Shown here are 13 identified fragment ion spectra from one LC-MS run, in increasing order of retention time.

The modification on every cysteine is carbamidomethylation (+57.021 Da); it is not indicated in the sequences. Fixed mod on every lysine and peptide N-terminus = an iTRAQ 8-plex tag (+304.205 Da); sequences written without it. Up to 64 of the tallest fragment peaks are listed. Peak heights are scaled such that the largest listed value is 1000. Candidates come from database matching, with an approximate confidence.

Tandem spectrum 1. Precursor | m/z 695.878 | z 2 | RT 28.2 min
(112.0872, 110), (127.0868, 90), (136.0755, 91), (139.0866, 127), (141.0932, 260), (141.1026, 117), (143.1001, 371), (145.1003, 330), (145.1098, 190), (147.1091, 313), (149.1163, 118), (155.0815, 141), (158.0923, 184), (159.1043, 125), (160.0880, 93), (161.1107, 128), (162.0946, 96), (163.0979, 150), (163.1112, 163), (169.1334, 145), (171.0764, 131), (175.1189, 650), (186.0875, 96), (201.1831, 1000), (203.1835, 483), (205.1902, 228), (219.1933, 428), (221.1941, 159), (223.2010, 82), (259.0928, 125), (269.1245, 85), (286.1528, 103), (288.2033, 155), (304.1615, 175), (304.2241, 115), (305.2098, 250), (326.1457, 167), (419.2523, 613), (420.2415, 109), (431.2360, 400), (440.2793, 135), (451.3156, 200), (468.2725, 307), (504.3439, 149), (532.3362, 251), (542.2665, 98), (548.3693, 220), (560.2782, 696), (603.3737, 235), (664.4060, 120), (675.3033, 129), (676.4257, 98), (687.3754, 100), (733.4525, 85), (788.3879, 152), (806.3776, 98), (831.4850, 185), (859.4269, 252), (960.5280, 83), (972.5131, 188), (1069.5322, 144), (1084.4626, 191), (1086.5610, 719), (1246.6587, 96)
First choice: NLALDEAGQR, probability 99%
Interpreted peaks: 175.1189 y1, 431.2360 y4, 560.2782 y5, 675.3033 y6, 788.3879 y7, 859.4269 y8, 972.5131 y9, 419.2523 b1, 532.3362 b2, 603.3737 b3, 831.4850 b5, 960.5280 b6, 158.0923 y1-17, 286.1528 y2-17, 542.2665 y5-18, 504.3439 a2, 687.3754 parent-17(2+), 112.0872 imm. R-17, 305.2098 tag ion

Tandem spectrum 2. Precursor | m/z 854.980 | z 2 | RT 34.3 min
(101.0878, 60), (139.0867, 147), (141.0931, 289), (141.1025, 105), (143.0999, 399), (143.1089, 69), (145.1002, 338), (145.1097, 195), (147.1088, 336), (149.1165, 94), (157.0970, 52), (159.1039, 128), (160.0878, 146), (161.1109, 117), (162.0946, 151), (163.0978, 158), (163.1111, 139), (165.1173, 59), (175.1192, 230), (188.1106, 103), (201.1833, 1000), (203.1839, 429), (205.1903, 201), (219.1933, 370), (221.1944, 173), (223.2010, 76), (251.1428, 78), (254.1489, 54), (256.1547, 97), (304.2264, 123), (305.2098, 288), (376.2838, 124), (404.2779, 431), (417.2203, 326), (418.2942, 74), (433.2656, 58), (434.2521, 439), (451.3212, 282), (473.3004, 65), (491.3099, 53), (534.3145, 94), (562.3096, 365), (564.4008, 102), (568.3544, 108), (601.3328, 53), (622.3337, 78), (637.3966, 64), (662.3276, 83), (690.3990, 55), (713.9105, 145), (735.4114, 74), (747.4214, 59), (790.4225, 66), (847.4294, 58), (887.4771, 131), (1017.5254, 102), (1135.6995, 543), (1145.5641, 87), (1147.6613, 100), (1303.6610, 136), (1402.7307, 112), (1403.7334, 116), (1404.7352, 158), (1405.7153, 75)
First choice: EQPLDEELK, probability 90%
Interpreted peaks: 451.3212 y1, 564.4008 y2, 1147.6613 y7, 434.2521 b1, 562.3096 b2, 887.4771 b5, 1145.5641 b7, 534.3145 a2, 305.2098 tag ion

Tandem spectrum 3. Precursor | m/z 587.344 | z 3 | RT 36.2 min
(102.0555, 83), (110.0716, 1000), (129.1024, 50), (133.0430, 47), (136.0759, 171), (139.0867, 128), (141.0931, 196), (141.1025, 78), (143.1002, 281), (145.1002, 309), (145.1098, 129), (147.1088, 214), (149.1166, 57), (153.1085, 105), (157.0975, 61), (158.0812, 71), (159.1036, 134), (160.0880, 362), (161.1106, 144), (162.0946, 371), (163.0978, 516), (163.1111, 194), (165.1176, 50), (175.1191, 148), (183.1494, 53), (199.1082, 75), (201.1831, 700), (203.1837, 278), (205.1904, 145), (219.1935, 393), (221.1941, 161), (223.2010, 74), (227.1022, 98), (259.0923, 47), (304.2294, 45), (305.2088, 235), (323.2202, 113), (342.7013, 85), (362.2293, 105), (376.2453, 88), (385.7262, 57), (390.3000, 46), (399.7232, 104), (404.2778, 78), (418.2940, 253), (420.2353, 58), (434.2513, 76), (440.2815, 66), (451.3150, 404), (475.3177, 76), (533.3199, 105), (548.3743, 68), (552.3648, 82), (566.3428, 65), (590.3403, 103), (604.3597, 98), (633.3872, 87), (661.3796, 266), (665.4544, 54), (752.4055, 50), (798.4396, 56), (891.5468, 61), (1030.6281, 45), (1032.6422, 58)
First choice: LDGAHAPELTK, probability 99%
Interpreted peaks: 451.3150 y1, 552.3648 y2, 665.4544 y3, 891.5468 y5, 418.2940 b1, 533.3199 b2, 590.3403 b3, 661.3796 b4, 798.4396 b5, 399.7232 b5(2+), 390.3000 a1, 633.3872 a4, 102.0555 imm. E, 110.0716 imm. H

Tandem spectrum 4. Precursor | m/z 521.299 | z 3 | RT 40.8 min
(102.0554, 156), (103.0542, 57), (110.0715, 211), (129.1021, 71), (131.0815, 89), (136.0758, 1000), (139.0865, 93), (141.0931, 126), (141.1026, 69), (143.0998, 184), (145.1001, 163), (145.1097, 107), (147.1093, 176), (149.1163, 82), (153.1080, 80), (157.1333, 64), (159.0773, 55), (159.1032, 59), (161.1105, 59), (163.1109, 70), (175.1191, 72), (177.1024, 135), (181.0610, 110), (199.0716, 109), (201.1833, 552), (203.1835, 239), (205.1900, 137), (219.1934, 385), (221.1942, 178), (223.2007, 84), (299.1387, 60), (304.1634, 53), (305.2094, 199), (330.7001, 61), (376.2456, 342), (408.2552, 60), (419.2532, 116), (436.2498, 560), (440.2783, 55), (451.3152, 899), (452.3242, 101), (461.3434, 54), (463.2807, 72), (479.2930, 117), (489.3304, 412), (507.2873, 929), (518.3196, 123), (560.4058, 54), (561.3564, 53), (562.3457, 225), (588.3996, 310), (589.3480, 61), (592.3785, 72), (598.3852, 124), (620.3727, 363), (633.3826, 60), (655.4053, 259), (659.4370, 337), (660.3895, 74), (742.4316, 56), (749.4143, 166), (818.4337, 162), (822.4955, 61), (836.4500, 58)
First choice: MAIESAGFK, probability 99%
Interpreted peaks: 451.3152 y1, 598.3852 y2, 655.4053 y3, 436.2498 b1, 507.2873 b2, 620.3727 b3, 749.4143 b4, 836.4500 b5, 818.4337 b5-18, 408.2552 a1, 479.2930 a2, 592.3785 a3, 102.0554 imm. E, 305.2094 tag ion

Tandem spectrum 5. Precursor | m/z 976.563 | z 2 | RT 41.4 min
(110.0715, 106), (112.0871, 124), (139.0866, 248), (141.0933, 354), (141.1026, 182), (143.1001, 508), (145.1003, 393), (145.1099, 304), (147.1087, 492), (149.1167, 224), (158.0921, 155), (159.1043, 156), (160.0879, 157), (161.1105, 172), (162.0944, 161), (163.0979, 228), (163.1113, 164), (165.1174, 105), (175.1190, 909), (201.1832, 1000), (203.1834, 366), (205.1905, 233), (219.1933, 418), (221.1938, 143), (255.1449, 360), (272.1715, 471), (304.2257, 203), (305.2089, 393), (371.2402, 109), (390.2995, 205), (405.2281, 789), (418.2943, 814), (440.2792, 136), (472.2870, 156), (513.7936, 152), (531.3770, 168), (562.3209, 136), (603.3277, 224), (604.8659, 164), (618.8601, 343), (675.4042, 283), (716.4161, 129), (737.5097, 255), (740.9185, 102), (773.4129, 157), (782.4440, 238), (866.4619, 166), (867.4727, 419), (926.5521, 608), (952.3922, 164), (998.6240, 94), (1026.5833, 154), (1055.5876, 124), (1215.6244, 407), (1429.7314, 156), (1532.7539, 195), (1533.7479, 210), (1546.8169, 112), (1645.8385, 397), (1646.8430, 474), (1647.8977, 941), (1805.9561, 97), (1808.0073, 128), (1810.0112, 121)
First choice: KCEPIIMTVPR, probability 99%
Interpreted peaks: 175.1190 y1, 272.1715 y2, 371.2402 y3, 472.2870 y4, 603.3277 y5, 716.4161 y6, 926.5521 y8, 1055.5876 y9, 1215.6244 y10, 737.5097 b1, 1026.5833 b3, 618.8601 b5(2+), 675.4042 b6(2+), 740.9185 b7(2+), 158.0921 y1-17, 255.1449 y2-17, 782.4440 b8-18(2+), 112.0871 imm. R-17

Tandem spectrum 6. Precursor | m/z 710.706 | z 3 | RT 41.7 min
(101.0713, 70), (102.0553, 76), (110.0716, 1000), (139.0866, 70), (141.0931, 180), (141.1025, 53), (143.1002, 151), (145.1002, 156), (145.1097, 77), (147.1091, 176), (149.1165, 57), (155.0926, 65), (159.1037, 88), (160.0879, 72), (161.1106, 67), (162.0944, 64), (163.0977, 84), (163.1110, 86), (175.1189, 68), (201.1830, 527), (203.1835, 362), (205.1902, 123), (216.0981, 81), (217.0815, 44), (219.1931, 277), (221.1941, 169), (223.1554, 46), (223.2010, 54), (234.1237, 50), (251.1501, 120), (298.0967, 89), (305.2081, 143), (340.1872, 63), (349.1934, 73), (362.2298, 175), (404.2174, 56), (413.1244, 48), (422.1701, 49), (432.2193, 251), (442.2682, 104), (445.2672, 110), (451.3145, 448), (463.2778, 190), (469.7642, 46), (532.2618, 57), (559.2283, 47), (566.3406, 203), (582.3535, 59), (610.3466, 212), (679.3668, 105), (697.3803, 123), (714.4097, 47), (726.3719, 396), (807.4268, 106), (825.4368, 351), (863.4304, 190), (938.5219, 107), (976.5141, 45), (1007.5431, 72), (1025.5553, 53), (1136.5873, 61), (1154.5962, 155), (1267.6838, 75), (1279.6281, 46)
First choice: GTFSQLSELHCDK, probability 99%
Interpreted peaks: 451.3145 y1, 566.3406 y2, 726.3719 y3, 863.4304 y4, 432.2193 y4(2+), 976.5141 y5, 362.2298 b1, 463.2778 b2, 610.3466 b3, 697.3803 b4, 825.4368 b5, 938.5219 b6, 1025.5553 b7, 1154.5962 b8, 1267.6838 b9, 445.2672 b2-18, 679.3668 b4-18, 807.4268 b5-18, 1007.5431 b7-18, 1136.5873 b8-18, 582.3535 a3, 216.0981 internal-SQ, 217.0815 internal-SE, 223.1554 internal-LH-28, 251.1501 internal-LH, 298.0967 internal-HC, 413.1244 internal-HCD, 101.0713 imm. Q, 102.0553 imm. E, 110.0716 imm. H

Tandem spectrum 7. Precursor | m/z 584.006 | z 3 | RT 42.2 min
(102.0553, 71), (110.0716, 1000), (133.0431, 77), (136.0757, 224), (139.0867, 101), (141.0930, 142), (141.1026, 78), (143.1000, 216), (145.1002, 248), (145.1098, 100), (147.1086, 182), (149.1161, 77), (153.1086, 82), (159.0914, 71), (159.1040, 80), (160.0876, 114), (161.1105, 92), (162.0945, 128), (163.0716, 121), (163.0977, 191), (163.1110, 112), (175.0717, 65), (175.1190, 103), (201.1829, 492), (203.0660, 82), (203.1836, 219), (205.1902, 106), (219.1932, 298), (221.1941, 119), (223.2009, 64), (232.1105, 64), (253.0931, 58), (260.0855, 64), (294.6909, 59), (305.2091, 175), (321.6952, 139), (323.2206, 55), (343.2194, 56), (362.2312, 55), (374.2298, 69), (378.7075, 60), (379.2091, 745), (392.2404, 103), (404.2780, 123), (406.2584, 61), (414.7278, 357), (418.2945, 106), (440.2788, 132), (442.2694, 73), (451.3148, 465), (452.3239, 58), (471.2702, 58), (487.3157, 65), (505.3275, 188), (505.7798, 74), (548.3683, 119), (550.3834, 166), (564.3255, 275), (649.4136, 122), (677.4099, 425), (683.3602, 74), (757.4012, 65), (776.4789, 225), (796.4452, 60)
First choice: SLHDALCVVK, probability 99%
Interpreted peaks: 451.3148 y1, 550.3834 y2, 392.2404 b1, 505.3275 b2, 321.6952 b3(2+), 757.4012 b4, 379.2091 b4(2+), 414.7278 b5(2+), 471.2702 b6(2+), 487.3157 b2-18, 110.0716 imm. H, 133.0431 imm. C(cam), 305.2091 tag ion

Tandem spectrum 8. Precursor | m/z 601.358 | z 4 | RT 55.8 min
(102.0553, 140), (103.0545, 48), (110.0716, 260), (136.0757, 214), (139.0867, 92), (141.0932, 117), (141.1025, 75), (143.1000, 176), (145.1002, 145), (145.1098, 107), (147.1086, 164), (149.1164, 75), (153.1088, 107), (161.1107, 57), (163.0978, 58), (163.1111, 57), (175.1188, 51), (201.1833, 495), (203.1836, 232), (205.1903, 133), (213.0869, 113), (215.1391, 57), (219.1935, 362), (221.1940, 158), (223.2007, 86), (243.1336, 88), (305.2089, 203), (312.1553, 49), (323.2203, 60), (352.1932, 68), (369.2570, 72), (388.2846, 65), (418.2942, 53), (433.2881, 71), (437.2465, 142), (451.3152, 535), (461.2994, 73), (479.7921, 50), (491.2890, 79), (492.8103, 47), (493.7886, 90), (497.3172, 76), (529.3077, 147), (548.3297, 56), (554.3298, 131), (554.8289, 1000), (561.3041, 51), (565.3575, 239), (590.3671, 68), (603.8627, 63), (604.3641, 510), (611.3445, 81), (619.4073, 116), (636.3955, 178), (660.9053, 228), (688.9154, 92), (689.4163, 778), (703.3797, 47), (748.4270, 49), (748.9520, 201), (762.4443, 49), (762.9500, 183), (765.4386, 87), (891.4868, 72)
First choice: KQQDVLGFLEANK, probability 99%
Interpreted peaks: 451.3152 y1, 565.3575 y2, 636.3955 y3, 765.4386 y4, 369.2570 b1(2+), 433.2881 b2(2+), 497.3172 b3(2+), 554.8289 b4(2+), 604.3641 b5(2+), 660.9053 b6(2+), 689.4163 b7(2+), 762.9500 b8(2+), 548.3297 y2-17, 215.1391 internal-LE-28, 243.1336 internal-LE, 102.0553 imm. E, 305.2089 tag ion

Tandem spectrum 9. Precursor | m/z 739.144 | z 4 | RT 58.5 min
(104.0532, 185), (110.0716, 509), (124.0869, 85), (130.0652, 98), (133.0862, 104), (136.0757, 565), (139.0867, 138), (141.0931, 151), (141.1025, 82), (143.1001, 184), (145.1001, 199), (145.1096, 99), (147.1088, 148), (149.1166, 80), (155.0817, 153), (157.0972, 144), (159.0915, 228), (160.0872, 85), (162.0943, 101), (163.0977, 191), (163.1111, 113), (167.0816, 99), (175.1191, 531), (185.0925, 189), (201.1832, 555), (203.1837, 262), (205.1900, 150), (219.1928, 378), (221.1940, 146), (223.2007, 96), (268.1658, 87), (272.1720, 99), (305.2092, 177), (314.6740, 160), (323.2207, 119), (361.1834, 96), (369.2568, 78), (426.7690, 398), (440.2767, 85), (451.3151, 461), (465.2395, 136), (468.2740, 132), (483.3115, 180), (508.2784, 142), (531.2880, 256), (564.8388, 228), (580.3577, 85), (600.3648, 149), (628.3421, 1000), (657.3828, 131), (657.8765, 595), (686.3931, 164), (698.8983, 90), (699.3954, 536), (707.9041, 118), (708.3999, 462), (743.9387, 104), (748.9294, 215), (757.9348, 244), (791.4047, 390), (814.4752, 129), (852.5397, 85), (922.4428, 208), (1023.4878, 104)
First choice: KDLYANTVLSGGSTM(+15.99)YPGIADR, probability 99%
Interpreted peaks: 175.1191 y1, 361.1834 y3, 531.2880 y5, 628.3421 y6, 314.6740 y6(2+), 791.4047 y7, 369.2568 b1(2+), 852.5397 b2, 426.7690 b2(2+), 483.3115 b3(2+), 564.8388 b4(2+), 600.3648 b5(2+), 657.3828 b6(2+), 707.9041 b7(2+), 698.8983 b7-18(2+), 699.3954 b7-17(2+), 748.9294 b8-17(2+), 268.1658 internal-PGI, 104.0532 imm. M, 136.0757 imm. Y

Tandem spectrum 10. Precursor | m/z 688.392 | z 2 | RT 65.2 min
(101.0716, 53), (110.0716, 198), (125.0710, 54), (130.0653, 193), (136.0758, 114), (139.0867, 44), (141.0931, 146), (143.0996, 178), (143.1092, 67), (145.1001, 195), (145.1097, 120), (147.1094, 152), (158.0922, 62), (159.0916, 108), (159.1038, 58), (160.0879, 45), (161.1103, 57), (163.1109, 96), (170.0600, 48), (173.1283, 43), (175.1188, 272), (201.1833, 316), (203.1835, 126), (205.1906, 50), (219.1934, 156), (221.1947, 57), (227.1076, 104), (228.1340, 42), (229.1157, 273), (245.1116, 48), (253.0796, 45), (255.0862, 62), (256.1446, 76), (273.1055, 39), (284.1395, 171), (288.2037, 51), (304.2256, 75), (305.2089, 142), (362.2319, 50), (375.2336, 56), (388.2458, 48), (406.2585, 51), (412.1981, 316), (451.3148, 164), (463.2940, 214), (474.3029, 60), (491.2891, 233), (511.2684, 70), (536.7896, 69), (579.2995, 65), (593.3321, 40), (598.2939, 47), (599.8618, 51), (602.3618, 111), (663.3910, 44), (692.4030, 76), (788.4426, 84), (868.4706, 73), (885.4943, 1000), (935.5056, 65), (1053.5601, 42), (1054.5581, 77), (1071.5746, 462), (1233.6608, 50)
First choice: WPWQVSLR, probability 99%
Interpreted peaks: 175.1188 y1, 288.2037 y2, 375.2336 y3, 474.3029 y4, 602.3618 y5, 788.4426 y6, 885.4943 y7, 491.2891 b1, 158.0922 y1-17, 868.4706 y7-17, 463.2940 a1, 412.1981 internal-PWQ, 511.2684 internal-PWQV, 598.2939 internal-PWQVS, 101.0716 imm. Q, 159.0916 imm. W

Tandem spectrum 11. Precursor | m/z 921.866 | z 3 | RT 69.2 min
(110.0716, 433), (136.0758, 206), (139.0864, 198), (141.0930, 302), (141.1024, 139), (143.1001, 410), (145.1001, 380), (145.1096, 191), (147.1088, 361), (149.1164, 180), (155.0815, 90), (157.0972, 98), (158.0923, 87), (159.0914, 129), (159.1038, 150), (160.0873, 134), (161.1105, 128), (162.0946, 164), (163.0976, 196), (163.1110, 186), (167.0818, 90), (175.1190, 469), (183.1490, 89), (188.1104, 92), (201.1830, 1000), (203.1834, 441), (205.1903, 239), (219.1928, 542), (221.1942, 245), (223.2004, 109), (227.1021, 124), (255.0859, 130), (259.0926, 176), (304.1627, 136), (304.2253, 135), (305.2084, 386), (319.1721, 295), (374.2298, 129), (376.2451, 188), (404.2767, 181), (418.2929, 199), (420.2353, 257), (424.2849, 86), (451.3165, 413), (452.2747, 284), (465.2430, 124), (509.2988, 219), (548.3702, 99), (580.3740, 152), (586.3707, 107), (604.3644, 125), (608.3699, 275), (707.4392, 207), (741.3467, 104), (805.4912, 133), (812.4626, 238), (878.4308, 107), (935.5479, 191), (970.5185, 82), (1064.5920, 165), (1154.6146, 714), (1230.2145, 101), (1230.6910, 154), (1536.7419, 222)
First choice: FGVVLDEIKPSSAPELQAVR, probability 99%
Interpreted peaks: 175.1190 y1, 586.3707 y5, 812.4626 y7, 1154.6146 y11, 509.2988 b2, 608.3699 b3, 707.4392 b4, 935.5479 b6, 1064.5920 b7, 805.4912 b9(2+), 158.0923 y1-17, 424.2849 a1, 580.3740 a3

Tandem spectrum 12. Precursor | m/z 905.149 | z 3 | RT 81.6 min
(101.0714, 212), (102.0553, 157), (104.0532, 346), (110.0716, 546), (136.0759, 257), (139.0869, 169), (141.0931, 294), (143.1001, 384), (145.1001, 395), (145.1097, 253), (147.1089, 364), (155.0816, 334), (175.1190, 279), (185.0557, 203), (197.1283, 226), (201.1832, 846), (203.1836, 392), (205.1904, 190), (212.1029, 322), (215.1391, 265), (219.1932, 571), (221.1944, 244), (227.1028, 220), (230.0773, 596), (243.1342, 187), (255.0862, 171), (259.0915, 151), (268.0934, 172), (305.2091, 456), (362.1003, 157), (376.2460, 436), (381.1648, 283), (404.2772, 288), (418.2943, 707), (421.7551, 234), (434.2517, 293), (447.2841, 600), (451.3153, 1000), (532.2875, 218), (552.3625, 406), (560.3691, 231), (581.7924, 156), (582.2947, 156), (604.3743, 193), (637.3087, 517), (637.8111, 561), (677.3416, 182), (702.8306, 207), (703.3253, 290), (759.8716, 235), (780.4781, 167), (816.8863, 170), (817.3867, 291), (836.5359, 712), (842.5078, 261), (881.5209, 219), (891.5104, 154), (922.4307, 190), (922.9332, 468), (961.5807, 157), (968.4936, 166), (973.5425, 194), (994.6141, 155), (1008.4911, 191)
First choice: IWCFGPDGTGPNILTDITK, probability 90%
Interpreted peaks: 451.3153 y1, 552.3625 y2, 780.4781 y4, 881.5209 y5, 994.6141 y6, 418.2943 b1, 604.3743 b2, 968.4936 b5, 305.2091 tag ion

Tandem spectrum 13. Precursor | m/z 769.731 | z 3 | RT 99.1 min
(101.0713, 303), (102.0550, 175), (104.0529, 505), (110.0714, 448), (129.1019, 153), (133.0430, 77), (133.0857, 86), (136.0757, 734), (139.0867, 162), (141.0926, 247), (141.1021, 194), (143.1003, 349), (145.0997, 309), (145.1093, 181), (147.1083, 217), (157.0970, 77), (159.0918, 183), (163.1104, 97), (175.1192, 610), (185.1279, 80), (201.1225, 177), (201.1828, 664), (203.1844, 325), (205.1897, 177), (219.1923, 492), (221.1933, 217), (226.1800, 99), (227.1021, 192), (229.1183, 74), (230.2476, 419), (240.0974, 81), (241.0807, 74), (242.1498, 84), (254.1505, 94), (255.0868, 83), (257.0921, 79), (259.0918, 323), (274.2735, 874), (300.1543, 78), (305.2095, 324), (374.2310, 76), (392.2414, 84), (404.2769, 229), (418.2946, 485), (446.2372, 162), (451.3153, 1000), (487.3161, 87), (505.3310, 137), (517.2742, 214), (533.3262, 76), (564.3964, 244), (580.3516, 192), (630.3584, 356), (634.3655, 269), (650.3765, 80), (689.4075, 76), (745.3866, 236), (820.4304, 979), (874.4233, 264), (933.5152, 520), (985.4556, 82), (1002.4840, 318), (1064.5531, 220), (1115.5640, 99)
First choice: SLEADLMQLQEDLAAAER, probability 99%
Interpreted peaks: 175.1192 y1, 446.2372 y4, 517.2742 y5, 630.3584 y6, 745.3866 y7, 874.4233 y8, 1002.4840 y9, 1115.5640 y10, 392.2414 b1, 505.3310 b2, 634.3655 b3, 820.4304 b5, 933.5152 b6, 1064.5531 b7, 985.4556 y9-17, 487.3161 b2-18, 300.1543 internal-ADL, 101.0713 imm. Q, 102.0550 imm. E, 104.0529 imm. M, 305.2095 tag ion

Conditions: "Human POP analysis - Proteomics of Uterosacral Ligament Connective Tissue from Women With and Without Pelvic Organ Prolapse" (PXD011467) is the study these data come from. Species sampled: Homo sapiens. The sample: material: uterosacral ligament connective tissue. enzyme=trypsin. Instrument used: Q Exactive.